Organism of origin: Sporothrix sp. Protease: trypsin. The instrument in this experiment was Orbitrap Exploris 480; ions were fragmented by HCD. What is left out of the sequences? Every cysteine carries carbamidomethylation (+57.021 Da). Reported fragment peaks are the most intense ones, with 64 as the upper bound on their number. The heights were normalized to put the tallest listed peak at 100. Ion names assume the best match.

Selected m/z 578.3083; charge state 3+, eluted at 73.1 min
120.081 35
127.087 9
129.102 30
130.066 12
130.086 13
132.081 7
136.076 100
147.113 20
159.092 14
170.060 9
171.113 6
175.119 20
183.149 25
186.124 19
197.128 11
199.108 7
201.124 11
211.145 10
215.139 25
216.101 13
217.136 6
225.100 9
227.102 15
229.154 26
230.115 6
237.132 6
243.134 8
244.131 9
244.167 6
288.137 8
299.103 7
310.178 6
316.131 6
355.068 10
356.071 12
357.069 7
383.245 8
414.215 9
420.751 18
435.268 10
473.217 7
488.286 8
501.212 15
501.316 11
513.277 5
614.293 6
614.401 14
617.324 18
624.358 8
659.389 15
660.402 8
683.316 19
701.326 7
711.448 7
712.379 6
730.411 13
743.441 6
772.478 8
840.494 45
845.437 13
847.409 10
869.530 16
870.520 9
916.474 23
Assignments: 147.113 (y(1)); 383.245 (y(3)); 659.389 (y(5)); 772.478 (y(6)); 869.530 (y(7)); 435.268 (y(7)++); 225.100 (b(2)); 501.212 (b(4)); 614.293 (b(5)); 701.326 (b(6)); 129.102 (y(1)-H2O); 130.086 (y(1)-NH3); 229.154 (y(2)-NH3); 683.316 (b(6)-H2O); 473.217 (a(4)); 414.215 (int. YLH); 624.358 (int. PIYLH); 120.081 (imm. F); 136.076 (imm. Y)
Peptide call: HSEFISYPIYLHVK, high
Formula: C84H121N19O21; Calculated mass: 1731.8984 Da; Precursor error: +2.7 ppm; Intensity explained: 41%; Cleavages seen: 9 of 13; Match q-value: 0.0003; Residues the ladder does not order: H1-S2, E3-F4, Y10-L11, H12-V13